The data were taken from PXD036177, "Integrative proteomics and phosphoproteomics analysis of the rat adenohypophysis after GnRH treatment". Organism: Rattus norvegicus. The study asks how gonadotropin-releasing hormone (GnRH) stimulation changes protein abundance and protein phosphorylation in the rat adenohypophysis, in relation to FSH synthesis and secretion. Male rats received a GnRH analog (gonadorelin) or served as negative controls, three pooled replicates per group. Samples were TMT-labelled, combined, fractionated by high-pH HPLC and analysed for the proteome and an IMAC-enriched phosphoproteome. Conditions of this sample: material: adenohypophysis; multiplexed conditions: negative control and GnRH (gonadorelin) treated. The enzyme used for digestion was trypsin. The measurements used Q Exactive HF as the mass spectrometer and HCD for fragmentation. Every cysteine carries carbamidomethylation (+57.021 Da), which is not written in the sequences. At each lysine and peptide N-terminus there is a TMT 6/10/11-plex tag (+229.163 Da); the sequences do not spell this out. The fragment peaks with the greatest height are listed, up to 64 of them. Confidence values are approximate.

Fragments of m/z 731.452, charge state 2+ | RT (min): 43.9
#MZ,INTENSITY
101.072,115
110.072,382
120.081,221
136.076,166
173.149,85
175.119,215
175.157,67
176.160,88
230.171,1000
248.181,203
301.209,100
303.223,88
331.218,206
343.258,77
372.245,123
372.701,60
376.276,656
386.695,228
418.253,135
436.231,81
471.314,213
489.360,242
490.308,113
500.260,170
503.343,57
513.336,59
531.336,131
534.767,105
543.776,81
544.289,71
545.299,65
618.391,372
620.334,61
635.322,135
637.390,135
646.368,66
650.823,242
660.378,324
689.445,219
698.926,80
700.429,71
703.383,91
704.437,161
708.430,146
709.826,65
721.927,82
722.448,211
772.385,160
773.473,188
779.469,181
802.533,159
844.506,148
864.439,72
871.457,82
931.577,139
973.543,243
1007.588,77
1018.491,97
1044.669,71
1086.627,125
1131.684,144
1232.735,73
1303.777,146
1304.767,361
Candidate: TSLEIAELK
Conf.: confident
Calculated monoisotopic mass: 1460.8856 Da
Bond coverage: 8 of 8
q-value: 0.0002
Source protein: YEATS domain-containing protein 4 (Yeats4, A6IGR9)
Position in protein: 190-198
Precursor neutral mass: 1460.889 Da
Residues whose order the peaks leave open: none
Identified fragments: 376.276: y1, 489.360: y2, 689.445: y4, 802.533: y5, 931.577: y6, 1044.669: y7, 1131.684: y8, 331.218: b1, 418.253: b2, 531.336: b3, 660.378: b4, 773.473: b5, 844.506: b6, 973.543: b7, 1086.627: b8, 303.223: a1, 503.343: a3, 722.448: p-H2O++, 230.171: intact tag